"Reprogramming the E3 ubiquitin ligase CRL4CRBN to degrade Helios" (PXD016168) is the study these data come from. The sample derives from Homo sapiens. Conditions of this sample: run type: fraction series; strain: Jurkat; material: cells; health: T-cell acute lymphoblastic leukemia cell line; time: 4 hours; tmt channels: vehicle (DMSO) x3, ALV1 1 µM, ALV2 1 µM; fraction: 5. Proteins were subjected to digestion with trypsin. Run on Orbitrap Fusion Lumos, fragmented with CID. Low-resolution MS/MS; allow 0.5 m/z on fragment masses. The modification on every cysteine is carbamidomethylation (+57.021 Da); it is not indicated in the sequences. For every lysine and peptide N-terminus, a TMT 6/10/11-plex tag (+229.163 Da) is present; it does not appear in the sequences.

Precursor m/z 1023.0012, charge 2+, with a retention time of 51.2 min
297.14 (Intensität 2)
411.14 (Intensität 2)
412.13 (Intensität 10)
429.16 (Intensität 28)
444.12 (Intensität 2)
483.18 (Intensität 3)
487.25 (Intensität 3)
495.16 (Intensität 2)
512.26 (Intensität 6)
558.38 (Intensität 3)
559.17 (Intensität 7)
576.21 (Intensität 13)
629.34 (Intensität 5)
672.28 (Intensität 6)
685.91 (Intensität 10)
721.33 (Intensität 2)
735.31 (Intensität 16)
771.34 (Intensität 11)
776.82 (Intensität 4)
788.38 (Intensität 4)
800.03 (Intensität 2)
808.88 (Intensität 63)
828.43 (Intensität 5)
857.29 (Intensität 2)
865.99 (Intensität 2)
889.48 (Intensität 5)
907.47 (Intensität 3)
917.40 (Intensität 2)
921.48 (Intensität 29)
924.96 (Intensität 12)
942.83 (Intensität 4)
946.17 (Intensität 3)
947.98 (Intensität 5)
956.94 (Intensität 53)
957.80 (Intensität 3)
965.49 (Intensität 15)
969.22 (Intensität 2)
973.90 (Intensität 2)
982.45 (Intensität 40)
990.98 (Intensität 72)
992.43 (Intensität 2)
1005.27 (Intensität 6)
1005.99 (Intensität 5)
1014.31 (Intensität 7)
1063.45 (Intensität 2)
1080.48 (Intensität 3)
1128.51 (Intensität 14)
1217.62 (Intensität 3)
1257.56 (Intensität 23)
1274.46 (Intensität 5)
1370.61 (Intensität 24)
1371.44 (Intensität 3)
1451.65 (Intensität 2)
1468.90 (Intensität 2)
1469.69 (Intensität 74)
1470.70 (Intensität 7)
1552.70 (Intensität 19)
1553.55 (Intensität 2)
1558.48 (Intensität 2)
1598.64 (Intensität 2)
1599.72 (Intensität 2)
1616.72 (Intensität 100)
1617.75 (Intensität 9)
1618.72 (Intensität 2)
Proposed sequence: QEGQVGHYELVM(+15.99)PQAN
Probability correct: 99%
Chemical formula: C85[13C]4H138N23[15N]O29S
Theoretical neutral mass: 2043.9887 Da
Precursor mass error: -0.4 ppm
Share of listed intensity explained: 70%
Backbone bonds with an ion: 12 of 15
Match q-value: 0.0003
From protein: NF-kappa-B-repressing factor (NKRF, O15226)
Position in protein: 675-690
Neutral mass: 2043.988 Da
Order taken from the database: Q1-E2, G3-Q4, P13-Q14
Matched peaks:
- y4, 429.16
- y5, 576.21
- y7, 788.38
- y8, 917.40
- y9, 1080.48
- y10, 1217.62
- y11, 1274.46
- b2, 487.25
- b4, 672.28
- b5, 771.34
- b6, 828.43
- b7, 965.49
- b8, 1128.51
- b9, 1257.56
- b10, 1370.61
- b10^2, 685.91
- b11, 1469.69
- b11^2, 735.31
- b12, 1616.72
- b12^2, 808.88
- b14^2, 921.48
- b15^2, 956.94
- y4-H2O, 411.14
- y4-NH3, 412.13
- y5-NH3, 559.17
- y9-NH3, 1063.45
- b11-H2O, 1451.65
- b12-H2O, 1598.64
- b10+i, 1371.44
- b11+i, 1470.70
- b12+i, 1617.75